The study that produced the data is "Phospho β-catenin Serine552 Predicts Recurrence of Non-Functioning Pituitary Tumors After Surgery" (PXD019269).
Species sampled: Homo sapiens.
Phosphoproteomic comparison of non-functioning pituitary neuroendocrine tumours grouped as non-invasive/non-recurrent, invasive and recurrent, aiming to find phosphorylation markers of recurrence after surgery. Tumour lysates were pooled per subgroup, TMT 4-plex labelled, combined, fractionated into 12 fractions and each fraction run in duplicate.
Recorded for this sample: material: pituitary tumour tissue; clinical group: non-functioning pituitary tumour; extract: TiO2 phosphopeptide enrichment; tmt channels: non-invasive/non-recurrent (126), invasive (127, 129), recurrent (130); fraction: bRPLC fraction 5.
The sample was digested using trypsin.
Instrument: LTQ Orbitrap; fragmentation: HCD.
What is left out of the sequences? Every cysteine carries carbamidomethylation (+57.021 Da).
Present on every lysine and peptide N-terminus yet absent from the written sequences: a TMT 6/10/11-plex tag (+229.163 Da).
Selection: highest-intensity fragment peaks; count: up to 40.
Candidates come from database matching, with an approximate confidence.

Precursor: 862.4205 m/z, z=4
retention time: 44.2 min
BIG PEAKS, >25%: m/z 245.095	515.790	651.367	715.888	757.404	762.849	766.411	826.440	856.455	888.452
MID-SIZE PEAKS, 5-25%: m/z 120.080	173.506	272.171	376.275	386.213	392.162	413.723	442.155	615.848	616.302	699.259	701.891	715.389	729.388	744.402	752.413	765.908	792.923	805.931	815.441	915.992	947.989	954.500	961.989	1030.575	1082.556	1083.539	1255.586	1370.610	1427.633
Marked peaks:
120.080,immonium F
245.095,int. PM(+15.99)
272.171,y2
386.213,y3
392.162,int. PM(+15.99)F
413.723,y7++
442.155,int. PGN(+0.98)GD
515.790,b5++
615.848,b7++
616.302,y5
651.367,b8++
715.888,b9++
729.388,y6
757.404,b10-H2O++
762.849,y14++
766.411,b10++
805.931,b11-H2O++
826.440,y7
888.452,b12++
954.500,y8
961.989,b13++
1030.575,b5
1083.539,y9
1255.586,y11
1370.610,y12
1427.633,y13
Proposed peptide: ACKPDLSAETPM(+15.99)FPGN(+0.98)GDEQPLTENPR
Match confidence: 0.80
Next best: ACKPDLSAETP(+15.99)MFPGN(+0.98)GDEQPLTENPR, 0.20
Source protein: Pro-opiomelanocortin (POMC, P01189) | Precursor neutral mass: 3445.653 Da